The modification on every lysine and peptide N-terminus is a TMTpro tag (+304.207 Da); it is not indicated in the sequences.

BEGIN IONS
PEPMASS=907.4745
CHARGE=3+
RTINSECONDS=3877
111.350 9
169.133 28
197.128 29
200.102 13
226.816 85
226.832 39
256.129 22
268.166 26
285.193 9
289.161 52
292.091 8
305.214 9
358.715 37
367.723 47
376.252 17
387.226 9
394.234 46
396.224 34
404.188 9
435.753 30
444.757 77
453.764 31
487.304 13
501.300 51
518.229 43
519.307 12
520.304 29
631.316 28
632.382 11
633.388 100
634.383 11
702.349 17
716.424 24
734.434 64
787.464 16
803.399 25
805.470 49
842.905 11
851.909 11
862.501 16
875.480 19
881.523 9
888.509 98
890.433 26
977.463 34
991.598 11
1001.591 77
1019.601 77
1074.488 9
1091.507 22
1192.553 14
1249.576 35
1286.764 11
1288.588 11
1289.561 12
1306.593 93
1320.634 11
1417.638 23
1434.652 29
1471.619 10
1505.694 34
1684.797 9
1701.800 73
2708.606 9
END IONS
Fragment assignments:
  289.161 y2
  404.188 y3
  518.229 y4
  631.316 y5
  702.349 y6
  803.399 y7
  890.433 y8
  977.463 y9
  1091.507 y10
  1192.553 y11
  1249.576 y12
  1306.593 y13
  1434.652 y14
  1505.694 y15
  1701.800 y17
  376.252 b1
  520.304 b3
  633.388 b4
  734.434 b5
  805.470 b6
  1019.601 b8
  1286.764 b11
  1074.488 y10-NH3
  1288.588 y13-H2O
  1289.561 y13-NH3
  1417.638 y14-NH3
  1684.797 y17-NH3
  842.905 y17-NH3++
  716.424 b5-H2O
  787.464 b6-H2O
  888.509 b7-H2O
  1001.591 b8-H2O
  169.133 PV-CO internal
  197.128 PV internal
  200.102 AQ internal
  268.166 PVA internal
  387.226 LTAT internal
  396.224 PVAQ internal
  305.214 cleaved tag
Matches:
  ASGLTATLPVAQGGTNSSTALNDNR (99%)
Modifications: only the fixed ones
Precursor mass error: -1.6 ppm
Explained intensity: 68%
Species: Bdellovibrio bacteriovorus
Order taken from the database: S2-G3, T7-L8, P9-V10, N24-R25

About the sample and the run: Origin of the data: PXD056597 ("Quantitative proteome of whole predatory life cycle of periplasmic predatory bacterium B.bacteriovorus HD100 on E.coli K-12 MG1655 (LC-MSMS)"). Species of origin: Bdellovibrio bacteriovorus HD100. The study measures the proteome of the predatory bacterium Bdellovibrio bacteriovorus HD100 across its whole predatory life cycle on Escherichia coli K-12 MG1655 prey, sampling from 15 min to 7 h after mixing, plus attack-phase predator and prey-only controls. Each biological replicate (five in total) was TMTpro 18-plex labelled with a pooled reference, then fractionated at high pH before LC-MS/MS. Conditions of this sample: strain: HD100 and K-12 MG1655; material: cell pellet; genotype: wild type; medium: Ca/HEPES buffer. The proteins had been digested by trypsin. Instrument: Orbitrap Fusion Lumos.